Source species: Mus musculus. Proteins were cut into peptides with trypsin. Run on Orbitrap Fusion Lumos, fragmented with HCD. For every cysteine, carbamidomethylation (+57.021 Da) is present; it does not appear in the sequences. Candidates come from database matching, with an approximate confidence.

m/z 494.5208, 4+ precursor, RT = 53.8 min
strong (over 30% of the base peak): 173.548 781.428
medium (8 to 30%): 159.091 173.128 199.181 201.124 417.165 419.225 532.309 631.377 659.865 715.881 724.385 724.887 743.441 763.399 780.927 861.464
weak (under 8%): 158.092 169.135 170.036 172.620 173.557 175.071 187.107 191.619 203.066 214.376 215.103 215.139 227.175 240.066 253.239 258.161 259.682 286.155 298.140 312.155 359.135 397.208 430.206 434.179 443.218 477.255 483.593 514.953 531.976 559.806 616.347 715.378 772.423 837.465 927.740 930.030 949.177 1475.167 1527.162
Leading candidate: VDSLLESLEKIEKEQSK - almost certain, 99%
Modifications: none | Precursor error: +1.0 ppm | Matched intensity: 30% | Cleavages seen: 8 of 16 | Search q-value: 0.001 | Protein match: Heterogeneous nuclear ribonucleoproteins C1/C2 (Hnrnpc, Q9Z204) | Taxon: Mus musculus | Stretches of unproven order: V1-D2, E9-K10, I11-K17
Fragment annotation: a2 187.11, b2 215.10, b4-H2O 397.21, y9^2 559.81, y10^2 616.35, y11^2 659.87, y12-H2O^2 715.38, y12^2 724.39, y12^2 isotope 724.89, y13^2 780.93, y13^2 isotope 781.43, y14^2 837.47, y7 861.46